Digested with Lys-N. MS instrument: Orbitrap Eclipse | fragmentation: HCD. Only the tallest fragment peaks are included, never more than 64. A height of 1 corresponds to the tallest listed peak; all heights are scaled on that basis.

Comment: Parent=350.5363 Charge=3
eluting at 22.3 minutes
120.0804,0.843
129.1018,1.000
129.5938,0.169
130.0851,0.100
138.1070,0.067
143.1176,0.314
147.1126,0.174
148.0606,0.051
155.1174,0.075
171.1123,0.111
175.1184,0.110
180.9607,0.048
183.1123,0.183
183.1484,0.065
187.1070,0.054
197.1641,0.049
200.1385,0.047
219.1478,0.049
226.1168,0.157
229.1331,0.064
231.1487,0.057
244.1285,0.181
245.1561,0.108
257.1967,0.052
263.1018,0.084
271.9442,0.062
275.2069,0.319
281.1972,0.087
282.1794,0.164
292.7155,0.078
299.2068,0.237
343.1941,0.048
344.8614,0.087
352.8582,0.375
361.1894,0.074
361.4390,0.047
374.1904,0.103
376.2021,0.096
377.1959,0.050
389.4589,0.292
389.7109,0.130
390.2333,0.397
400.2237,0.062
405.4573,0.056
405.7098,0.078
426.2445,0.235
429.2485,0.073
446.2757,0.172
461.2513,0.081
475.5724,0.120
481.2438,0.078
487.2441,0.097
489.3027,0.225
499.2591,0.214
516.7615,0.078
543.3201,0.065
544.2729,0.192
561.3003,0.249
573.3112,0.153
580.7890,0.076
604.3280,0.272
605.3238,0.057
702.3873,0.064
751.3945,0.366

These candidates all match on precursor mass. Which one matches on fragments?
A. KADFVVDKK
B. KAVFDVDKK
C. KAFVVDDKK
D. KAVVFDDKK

Select B (KAVFDVDKK). b and y ions matched in the spectrum: 9 for A, 14 for B, 8 for C and 9 for D.

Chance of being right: 99%
Matched peaks: {"y1-H2O+": 129.1018, "Imm-F": 120.0804, "y3+": 390.2333, "y6+": 751.3945, "y2+": 275.2069, "int AV-CO": 143.1176, "y5+": 604.3280, "b5+": 561.3003, "b3+": 299.2068, "y4+": 489.3027, "b5-NH3+": 544.2729, "b2-NH3+": 183.1123, "int DK": 244.1285, "y1+": 147.1126, "b4+": 446.2757, "y2-NH3++": 129.5938, "b3-NH3+": 282.1794, "int AV": 171.1123, "y4++": 245.1561, "y1-NH3+": 130.0851, "y6++": 376.2021, "b3-H2O+": 281.1972, "precursor-NH3+++": 344.8614, "int FD": 263.1018, "y8++": 461.2513, "b4-NH3+": 429.2485, "y2++": 138.1070, "y3-NH3++": 187.1070, "y2-H2O+": 257.1967, "int VDK": 343.1941, "b2+": 200.1385}